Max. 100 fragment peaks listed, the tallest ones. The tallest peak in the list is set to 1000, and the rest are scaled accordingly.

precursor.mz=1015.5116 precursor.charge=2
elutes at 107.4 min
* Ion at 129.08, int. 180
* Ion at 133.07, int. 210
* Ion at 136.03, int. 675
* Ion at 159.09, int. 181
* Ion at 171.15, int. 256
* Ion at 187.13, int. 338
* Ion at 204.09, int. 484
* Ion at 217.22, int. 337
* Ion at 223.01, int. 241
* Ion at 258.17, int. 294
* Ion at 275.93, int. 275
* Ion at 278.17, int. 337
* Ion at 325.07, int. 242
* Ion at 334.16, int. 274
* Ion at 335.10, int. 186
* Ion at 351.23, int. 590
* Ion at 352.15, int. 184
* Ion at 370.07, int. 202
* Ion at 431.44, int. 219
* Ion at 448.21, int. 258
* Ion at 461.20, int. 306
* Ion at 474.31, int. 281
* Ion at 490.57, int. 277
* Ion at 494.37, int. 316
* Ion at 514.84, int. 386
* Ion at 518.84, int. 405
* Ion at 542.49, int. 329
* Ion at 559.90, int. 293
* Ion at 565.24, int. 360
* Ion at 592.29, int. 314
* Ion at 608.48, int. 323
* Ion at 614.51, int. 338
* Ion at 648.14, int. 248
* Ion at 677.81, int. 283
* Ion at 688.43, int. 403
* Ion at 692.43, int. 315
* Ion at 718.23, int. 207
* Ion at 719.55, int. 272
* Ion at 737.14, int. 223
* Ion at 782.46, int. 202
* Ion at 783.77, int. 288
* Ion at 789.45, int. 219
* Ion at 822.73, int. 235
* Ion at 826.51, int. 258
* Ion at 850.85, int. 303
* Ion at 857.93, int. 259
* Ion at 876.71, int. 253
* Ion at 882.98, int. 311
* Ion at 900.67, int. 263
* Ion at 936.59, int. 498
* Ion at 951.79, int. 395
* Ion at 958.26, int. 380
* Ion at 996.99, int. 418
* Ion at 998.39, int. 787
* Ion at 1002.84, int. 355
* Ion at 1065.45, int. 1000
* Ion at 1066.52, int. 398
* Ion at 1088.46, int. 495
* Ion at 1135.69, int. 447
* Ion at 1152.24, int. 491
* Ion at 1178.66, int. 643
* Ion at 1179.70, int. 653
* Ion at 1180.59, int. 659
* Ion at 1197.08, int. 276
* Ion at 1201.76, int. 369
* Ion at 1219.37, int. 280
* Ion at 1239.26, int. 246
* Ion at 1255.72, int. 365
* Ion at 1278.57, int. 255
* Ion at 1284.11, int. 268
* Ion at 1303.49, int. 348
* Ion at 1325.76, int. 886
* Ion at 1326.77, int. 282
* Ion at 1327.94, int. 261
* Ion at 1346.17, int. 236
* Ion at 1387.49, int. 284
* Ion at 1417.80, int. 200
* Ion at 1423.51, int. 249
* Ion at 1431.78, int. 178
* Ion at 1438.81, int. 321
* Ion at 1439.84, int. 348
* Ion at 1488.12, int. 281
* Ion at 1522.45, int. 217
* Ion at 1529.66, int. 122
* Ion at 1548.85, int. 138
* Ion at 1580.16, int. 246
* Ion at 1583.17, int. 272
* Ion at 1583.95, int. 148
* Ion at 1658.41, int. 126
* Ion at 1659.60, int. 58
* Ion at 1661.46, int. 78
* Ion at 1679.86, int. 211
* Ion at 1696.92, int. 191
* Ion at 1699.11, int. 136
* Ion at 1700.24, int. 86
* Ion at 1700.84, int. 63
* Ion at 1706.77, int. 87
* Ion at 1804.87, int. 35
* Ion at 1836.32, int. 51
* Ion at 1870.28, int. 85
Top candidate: LGYNSGLFLEDELDIFGK (prob. 0.99)
Elemental formula: C94H140N20O30; Monoisotopic mass: 2029.0044 Da; Mass error: +2.1 ppm; Share of listed intensity explained: 29%; Source protein: Mediator of RNA polymerase II transcription subunit 13-like (Med13l, Q6JPI3); Protein positions: 1167-1184; Taxon: Mus musculus; Residues whose order the peaks leave open: L1-G2, S5-G6, D11-E12, L13-I15, G17-K18
Peak labels:
1065.45 y9
1325.76 y11
136.03 immonium Y
1178.66 y10
351.23 y3
936.59 y8
204.09 y2
688.43 b7-NH3
1066.52 y9 13C
1439.84 y12 13C
1438.81 y12
692.43 y6
592.29 b6
1326.77 y11 13C
334.16 b3
448.21 b4
171.15 b2
1679.86 b15
1696.92 y15
352.15 y3 13C
129.08 y1-H2O
1548.85 b14-H2O

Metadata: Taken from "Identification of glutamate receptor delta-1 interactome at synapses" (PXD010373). Organism of origin: Mus musculus. Conditions of this sample: strain: Swiss; material: brain synaptic membrane fraction; time: postnatal day 15; extract: immunoprecipitation, on-bead tryptic digest. Peptides were generated by digestion with trypsin. Data were collected with HCD fragmentation on Orbitrap Fusion Lumos. Expect fragment mass errors of up to 0.5 m/z.